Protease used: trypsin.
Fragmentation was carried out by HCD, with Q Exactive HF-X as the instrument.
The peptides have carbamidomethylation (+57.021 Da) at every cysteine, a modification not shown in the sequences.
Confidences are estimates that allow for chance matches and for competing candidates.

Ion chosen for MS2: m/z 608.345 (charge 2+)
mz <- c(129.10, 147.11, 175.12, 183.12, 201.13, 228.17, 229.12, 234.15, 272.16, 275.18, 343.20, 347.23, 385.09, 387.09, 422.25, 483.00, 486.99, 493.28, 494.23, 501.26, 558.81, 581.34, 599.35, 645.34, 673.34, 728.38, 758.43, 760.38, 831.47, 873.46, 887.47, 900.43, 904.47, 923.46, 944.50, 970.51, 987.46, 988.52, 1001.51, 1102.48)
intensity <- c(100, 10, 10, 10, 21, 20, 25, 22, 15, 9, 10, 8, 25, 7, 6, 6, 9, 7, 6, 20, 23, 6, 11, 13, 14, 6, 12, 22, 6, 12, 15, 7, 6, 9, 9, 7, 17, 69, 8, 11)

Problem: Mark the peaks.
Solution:
* 175.12 = y1 +R
* 645.34 = y5
* 758.43 = y6 +L
* 887.47 = y7 +E
* 988.52 = y8 +T
* 558.81 = y9^2+ +K
* 228.17 = b2 +VK
* 343.20 = b6^2+
* 970.51 = y8-H2O
* 599.35 = parent-H2O^2+

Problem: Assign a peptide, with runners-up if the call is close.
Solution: {"VKTELNELNR": "99%"}
Probably mixed in: LDSGDM(+15.99)AYISK (2+), giving y1 147.11, b2 229.12, y2 234.15, y3 347.23, y6 728.38, y8 900.43, y9 987.46, y10 1102.48